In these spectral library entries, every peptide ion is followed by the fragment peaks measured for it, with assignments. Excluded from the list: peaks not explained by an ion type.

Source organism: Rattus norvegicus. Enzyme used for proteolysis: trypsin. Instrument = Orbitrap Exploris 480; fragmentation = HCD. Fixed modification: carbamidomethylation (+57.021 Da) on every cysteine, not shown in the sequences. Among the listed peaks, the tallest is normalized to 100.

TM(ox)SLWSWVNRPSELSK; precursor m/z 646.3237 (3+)
159.0913	56 immonium W
234.1442	40 y2+
249.0912	34 b2+
318.1126	26 b3-H2O+
336.1227	33 b3+
651.8413	32 y11++
744.8855	100 y12++
844.9418	47 y14++
845.4468	63 y14++ M+1
930.5042	48 y8+
1029.5656	36 y9+
1215.6716	32 y10+
1302.6613	52 y11+
Probability: 99%